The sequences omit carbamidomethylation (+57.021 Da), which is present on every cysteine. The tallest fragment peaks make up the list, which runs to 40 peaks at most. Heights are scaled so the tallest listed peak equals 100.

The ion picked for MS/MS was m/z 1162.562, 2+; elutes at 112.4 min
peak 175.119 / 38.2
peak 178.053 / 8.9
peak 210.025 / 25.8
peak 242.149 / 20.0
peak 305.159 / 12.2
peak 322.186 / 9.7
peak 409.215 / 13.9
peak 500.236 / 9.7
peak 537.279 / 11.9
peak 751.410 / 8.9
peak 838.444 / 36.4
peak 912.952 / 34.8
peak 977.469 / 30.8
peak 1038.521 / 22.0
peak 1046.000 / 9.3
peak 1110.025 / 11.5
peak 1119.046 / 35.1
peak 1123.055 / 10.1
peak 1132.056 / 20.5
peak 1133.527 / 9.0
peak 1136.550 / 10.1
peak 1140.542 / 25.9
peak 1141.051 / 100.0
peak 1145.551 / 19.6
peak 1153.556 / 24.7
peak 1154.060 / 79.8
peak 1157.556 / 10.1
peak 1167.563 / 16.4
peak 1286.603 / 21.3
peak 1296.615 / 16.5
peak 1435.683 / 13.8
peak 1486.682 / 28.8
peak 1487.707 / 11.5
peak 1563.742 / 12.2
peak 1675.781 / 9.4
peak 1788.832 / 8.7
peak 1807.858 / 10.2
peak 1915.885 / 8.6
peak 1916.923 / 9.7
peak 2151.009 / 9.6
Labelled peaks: y1 175.119; y2 322.186; y3 409.215; y4 537.279; y6 751.410; y7 838.444; y9 1038.521; y10 1167.563; y11 1296.615; y15²⁺ 912.952; y16²⁺ 977.469; b2 242.149; b4 500.236; b9 1157.556; b10 1286.603; b12 1486.682; b16 1915.885; y2-NH3 305.159; y12-NH3 1435.683; y13-NH3 1563.742; y15-NH3 1807.858; b9-NH3 1140.542; p-H2O²⁺ 1153.556; p-NH3²⁺ 1154.060
Putative IDs: {"LQEEMLQREEAESTLQSFR": 0.99}
PTMs: none; Explained intensity: 63%; Cleavages seen: 12 of 18; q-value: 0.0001; Organism: Mus musculus; Observed mass: 2323.109 Da; Residues the ladder does not order: L1-Q2, M5-R8, A11-E12, T14-L15

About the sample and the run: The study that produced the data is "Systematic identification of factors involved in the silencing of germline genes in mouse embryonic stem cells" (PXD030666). The biological material was derived from Mus musculus. Sample details: material: embryonic stem cells; genotype: Usp7 knockout; treatment: anti-USP7 immunoprecipitation; extract: USP7 immunoprecipitate. The proteins had been digested by trypsin. Spectra were acquired on Q Exactive Plus.